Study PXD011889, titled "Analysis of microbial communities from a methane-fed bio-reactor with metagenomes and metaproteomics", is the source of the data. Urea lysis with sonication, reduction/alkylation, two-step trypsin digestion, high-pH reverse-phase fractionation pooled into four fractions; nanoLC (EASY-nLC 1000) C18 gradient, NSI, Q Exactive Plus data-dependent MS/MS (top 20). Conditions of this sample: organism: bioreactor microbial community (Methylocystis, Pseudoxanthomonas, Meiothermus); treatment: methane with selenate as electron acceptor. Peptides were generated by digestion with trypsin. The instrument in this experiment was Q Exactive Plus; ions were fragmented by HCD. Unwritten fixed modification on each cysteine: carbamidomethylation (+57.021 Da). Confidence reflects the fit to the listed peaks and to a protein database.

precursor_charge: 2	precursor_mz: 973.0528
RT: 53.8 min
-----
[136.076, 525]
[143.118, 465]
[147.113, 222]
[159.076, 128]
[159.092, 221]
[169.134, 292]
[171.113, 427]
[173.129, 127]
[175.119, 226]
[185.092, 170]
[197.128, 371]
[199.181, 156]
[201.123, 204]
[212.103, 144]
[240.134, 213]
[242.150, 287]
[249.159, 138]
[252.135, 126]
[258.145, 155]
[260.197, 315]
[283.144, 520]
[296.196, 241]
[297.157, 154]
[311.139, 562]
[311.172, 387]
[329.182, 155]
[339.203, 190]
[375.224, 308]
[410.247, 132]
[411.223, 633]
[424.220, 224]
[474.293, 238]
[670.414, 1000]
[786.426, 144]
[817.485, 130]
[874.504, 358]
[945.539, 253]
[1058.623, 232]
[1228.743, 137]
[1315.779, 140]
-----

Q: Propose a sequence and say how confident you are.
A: GIASVTTSGILAGFPVVDLK [very high, 99%]

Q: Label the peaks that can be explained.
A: 143.118 a2 | 147.113 y1 | 159.076 internal AS | 169.134 internal PV-28 | 171.113 b2 | 173.129 internal VT-28 | 197.128 internal PV | 201.123 internal VT | 240.134 internal ASV-18 | 242.150 b3 | 258.145 internal ASV | 260.197 y2 | 296.196 internal PVV | 311.172 b4-18 | 329.182 b4 | 375.224 y3 | 411.223 internal PVVD | 474.293 y4 | 670.414 y6 | 817.485 y7 | 874.504 y8 | 945.539 y9 | 1058.623 y10

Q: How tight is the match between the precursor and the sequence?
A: A theoretical m/z of 973.0539 puts the error at -1.1 ppm.